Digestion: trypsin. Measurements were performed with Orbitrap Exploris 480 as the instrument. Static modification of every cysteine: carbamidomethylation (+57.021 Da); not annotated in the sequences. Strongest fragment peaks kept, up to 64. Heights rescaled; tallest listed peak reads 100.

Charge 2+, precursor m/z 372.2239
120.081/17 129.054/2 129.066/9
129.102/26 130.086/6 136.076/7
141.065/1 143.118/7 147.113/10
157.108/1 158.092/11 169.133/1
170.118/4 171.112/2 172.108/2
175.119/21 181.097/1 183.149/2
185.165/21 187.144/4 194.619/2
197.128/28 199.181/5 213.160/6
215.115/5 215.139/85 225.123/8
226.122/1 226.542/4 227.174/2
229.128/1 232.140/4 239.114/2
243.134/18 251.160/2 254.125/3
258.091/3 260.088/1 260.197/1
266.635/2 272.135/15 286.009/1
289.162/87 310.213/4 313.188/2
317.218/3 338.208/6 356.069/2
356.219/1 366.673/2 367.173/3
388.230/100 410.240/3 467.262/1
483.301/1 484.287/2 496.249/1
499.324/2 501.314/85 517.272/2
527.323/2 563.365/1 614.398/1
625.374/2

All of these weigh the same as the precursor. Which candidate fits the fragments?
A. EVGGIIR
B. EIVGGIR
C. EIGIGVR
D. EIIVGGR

Option: D; peptide: EIIVGGR. Ion matches (b and y): 2 for A, 5 for B, 5 for C and 10 for D.

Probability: 0.99
Ions assigned: 157.108 -> y1-H2O, 158.092 -> y1-NH3, 175.119 -> y1, 185.165 -> internal-IV-CO, 194.619 -> y4²⁺, 199.181 -> internal-II-CO, 213.160 -> internal-IV, 215.115 -> y2-NH3, 215.139 -> a2, 225.123 -> b2-H2O, 227.174 -> internal-II, 232.140 -> y2, 243.134 -> b2, 251.160 -> y5²⁺, 272.135 -> y3-NH3, 289.162 -> y3, 338.208 -> b3-H2O, 356.219 -> b3, 388.230 -> y4, 484.287 -> y5-NH3, 501.314 -> y5, 614.398 -> y6